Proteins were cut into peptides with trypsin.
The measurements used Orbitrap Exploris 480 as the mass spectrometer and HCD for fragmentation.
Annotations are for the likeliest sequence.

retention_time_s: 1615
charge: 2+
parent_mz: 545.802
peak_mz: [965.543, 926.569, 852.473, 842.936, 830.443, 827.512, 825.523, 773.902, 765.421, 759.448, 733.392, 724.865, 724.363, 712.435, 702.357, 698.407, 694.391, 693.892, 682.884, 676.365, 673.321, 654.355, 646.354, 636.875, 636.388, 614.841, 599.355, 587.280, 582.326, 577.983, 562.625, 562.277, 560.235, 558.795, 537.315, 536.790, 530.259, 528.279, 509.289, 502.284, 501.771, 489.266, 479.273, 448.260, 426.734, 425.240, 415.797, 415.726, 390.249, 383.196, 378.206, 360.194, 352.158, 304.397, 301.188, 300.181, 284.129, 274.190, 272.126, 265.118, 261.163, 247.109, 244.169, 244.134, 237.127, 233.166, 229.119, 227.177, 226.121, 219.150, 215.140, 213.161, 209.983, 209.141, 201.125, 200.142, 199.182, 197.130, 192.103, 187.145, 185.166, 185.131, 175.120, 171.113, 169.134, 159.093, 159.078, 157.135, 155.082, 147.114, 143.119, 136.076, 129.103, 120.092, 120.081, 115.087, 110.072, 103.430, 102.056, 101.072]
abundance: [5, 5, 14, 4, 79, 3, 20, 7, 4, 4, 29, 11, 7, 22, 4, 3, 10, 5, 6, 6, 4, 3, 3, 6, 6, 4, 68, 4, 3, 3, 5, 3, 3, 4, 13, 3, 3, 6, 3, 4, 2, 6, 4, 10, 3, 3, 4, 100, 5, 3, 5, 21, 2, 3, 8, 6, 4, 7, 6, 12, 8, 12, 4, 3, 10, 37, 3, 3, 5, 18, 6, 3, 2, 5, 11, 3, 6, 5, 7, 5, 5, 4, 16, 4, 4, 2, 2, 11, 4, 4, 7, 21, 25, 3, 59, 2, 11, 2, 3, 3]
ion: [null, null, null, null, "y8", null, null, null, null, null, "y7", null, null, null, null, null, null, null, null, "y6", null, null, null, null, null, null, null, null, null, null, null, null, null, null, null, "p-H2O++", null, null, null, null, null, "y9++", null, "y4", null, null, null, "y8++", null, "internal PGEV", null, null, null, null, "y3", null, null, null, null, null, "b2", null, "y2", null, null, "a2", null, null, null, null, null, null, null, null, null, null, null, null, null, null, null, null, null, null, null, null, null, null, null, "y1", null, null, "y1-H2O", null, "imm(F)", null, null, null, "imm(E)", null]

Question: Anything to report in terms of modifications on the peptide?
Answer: No, there is none to report.

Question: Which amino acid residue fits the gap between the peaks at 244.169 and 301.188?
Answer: The spacing comes out at 57.019. That corresponds to glycine (G), residue mass 57.021.

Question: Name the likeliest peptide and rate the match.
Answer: IFPGEVFGPK
Conf.: 0.99
Runners-up: -
Looks chimeric with: YTILPVEVR [z=2] - y1 175.120, b2 265.118, y2 274.190, b3 378.206, y5 599.355, y6 712.435, y7 825.523, y8 926.569